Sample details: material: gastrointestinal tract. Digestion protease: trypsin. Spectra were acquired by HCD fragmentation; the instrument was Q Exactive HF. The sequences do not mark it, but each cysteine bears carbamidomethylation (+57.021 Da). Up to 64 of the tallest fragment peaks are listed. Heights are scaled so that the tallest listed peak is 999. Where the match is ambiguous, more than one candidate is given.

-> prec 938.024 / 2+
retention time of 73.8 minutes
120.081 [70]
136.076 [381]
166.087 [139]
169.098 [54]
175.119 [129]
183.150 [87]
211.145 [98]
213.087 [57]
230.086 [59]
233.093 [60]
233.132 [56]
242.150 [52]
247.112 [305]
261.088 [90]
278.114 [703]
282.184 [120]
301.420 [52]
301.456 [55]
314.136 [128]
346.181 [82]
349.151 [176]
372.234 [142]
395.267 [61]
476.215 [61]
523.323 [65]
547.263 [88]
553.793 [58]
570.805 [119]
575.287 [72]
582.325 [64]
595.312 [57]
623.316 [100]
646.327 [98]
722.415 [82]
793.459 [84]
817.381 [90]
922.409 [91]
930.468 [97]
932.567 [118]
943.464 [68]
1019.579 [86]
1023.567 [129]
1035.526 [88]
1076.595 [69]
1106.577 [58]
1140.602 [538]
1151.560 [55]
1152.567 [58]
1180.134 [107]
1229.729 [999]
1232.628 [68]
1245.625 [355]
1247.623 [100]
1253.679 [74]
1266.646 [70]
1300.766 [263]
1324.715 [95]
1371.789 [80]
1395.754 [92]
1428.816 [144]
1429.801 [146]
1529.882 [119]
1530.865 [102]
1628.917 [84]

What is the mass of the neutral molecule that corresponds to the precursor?
M = (m/z − 1.00728) × 2 = 1874.033 Da.

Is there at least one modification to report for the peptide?
Yes, it is modified: oxidation on M2.

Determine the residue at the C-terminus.
R = arginine.

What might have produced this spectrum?
VM[+15.9949]VTGAAPISPSVLTFLR
Confidence: firm
Close rivals: none close

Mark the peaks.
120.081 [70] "immonium F"
136.076 [381] "?"
166.087 [139] "?"
169.098 [54] "?"
175.119 [129] "y1"
183.150 [87] "?"
211.145 [98] "?"
213.087 [57] "?"
230.086 [59] "?"
233.093 [60] "?"
233.132 [56] "?"
242.150 [52] "?"
247.112 [305] "b2"
261.088 [90] "?"
278.114 [703] "?"
282.184 [120] "b3-CH4SO"
301.420 [52] "?"
301.456 [55] "?"
314.136 [128] "?"
346.181 [82] "b3"
349.151 [176] "?"
372.234 [142] "?"
395.267 [61] "?"
476.215 [61] "?"
523.323 [65] "?"
547.263 [88] "?"
553.793 [58] "?"
570.805 [119] "?"
575.287 [72] "b6"
582.325 [64] "b7-CH4SO"
595.312 [57] "?"
623.316 [100] "?"
646.327 [98] "b7"
722.415 [82] "?"
793.459 [84] "?"
817.381 [90] "?"
922.409 [91] "?"
930.468 [97] "?"
932.567 [118] "y8"
943.464 [68] "?"
1019.579 [86] "y9"
1023.567 [129] "?"
1035.526 [88] "?"
1076.595 [69] "?"
1106.577 [58] "?"
1140.602 [538] "?"
1151.560 [55] "?"
1152.567 [58] "?"
1180.134 [107] "?"
1229.729 [999] "y11"
1232.628 [68] "?"
1245.625 [355] "?"
1247.623 [100] "?"
1253.679 [74] "?"
1266.646 [70] "?"
1300.766 [263] "y12"
1324.715 [95] "?"
1371.789 [80] "y13"
1395.754 [92] "?"
1428.816 [144] "y14"
1429.801 [146] "?"
1529.882 [119] "y15"
1530.865 [102] "?"
1628.917 [84] "y16"

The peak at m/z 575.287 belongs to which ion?
The ion observed at m/z 575.287 is b6. It represents the first 6 residues (VMVTGA), charge 1+.